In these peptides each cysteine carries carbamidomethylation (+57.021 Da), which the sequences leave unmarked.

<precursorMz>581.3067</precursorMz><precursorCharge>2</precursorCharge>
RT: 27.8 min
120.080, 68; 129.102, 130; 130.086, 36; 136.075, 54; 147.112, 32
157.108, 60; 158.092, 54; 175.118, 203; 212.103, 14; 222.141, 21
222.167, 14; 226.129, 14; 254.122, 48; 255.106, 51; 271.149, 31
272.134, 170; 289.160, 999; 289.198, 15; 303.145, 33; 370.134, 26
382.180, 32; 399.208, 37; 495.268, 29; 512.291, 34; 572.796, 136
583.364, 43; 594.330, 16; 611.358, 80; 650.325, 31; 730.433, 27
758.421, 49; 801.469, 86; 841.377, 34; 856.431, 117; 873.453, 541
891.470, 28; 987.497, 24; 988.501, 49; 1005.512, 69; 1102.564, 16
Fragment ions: 289.160 y2 | 873.453 b7 | 175.118 y1 | 272.134 y2-NH3 | 572.796 prec-NH3 2+ | 856.431 b7-NH3 | 611.358 b5 | 1005.512 y8 | 120.080 imm(F) | 157.108 y1-H2O | 158.092 y1-NH3 | 758.421 b6 | 254.122 b2-NH3 | 583.364 a5 | 399.208 b3 | 512.291 b4 | 382.180 b3-NH3 | 650.325 y5 | 271.149 b2 | 495.268 b4-NH3 | 891.470 y7 | 730.433 a6 | 987.497 b8 | 594.330 b5-NH3
First choice: RNQIVFDNR
Assignment confidence: 0.99
Calculated monoisotopic mass: 1160.6051 Da
Share of listed intensity explained: 82%
Source protein: Protein enabled homolog (Enah, E9QKR1)
Protein positions: 490-498
Taxon: Mus musculus
Precursor neutral mass: 1160.599 Da

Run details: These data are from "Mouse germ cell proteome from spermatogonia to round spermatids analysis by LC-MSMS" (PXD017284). The sample was obtained from Mus musculus. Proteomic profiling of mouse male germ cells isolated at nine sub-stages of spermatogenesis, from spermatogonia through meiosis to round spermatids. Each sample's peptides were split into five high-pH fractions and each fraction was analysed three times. Sample conditions: material: male germ cells; fraction: fraction 3. Cleavage enzyme: trypsin. Recorded with HCD fragmentation (instrument: Q Exactive HF).